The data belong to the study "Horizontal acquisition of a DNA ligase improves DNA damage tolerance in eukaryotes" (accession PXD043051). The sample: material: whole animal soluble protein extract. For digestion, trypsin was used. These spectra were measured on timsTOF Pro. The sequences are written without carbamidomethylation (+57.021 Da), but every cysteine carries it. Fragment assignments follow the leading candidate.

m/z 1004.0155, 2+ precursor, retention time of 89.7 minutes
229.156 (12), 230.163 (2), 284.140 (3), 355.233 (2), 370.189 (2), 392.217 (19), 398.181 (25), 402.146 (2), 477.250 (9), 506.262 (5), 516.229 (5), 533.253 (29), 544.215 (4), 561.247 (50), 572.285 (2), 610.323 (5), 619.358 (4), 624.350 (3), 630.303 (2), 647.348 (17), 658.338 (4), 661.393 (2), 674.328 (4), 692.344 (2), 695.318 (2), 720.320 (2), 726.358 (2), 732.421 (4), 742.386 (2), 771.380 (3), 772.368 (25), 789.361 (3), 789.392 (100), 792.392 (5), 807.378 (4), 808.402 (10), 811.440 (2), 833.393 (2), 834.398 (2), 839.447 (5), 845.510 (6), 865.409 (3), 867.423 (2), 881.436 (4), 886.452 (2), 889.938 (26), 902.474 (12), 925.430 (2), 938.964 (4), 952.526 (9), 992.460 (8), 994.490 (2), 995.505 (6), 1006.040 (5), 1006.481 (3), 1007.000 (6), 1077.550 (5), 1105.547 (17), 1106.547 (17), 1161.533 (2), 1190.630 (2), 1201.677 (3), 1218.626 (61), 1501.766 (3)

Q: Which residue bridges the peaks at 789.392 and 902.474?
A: It works out to 113.082, which fits leucine or isoleucine (L/I) (residue mass 113.084).

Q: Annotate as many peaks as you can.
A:
mz,ion
229.156,y2+ +PI
392.217,y3+ +Y
506.262,y4+ +N
692.344,y5+ +W
789.392,y6+ +P
902.474,y7+ +I
477.250,b4+
647.348,b6+ +GI
807.378,b7+ +C
992.460,b9+ +GQ
1105.547,b10+ +I
1218.626,b11+ +I
658.338,b12++ +P
1501.766,b13+ +W
808.402,b14++ +N
889.938,b15++ +Y
772.368,y6-NH3+
789.361,b7-H2O+
742.386,b13-H2O++
881.436,b15-NH3++
619.358,a6+
1077.550,a10+
1190.630,a11+
995.505,p-NH3++
284.140,internal PW
355.233,internal QII
398.181,internal PWN
561.247,internal PWNY
1106.547,b10+ M+1

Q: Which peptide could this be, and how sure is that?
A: HEPIGICGQIIPWNYPI - 99%